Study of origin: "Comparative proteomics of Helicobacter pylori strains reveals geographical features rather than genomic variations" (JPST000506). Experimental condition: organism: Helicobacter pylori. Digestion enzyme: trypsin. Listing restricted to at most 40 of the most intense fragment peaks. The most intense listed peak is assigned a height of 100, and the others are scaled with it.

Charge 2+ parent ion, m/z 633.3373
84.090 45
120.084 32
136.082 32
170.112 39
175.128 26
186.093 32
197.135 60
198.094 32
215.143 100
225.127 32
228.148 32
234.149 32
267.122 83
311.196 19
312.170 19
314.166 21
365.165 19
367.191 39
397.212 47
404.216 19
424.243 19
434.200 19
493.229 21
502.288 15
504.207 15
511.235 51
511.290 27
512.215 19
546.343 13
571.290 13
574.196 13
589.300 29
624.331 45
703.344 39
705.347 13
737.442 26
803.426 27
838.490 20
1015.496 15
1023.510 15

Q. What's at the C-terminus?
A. It is lysine (K).

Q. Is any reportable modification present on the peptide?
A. No, nothing to report.

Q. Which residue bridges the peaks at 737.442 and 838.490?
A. The step is 101.048; threonine (T) has residue mass 101.048 and matches it.

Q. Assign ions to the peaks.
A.
mz,ion
234.149,y2
397.212,y3
511.235,y4
624.331,y5
737.442,y6
838.490,y7
1023.510,y9
314.166,b3
493.229,y4-H2O
225.127,b2-H2O
512.215,b5-NH3
1015.496,b9-NH3
215.143,a2

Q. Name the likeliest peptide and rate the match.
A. ELANTLLNYSK
Estimated confidence: 99%
Not ruled out: none

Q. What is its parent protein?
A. 8-amino-7-oxononanoate synthase (HP_0598, O25320, Helicobacter pylori), residues 355 to 365.

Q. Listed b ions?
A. b3.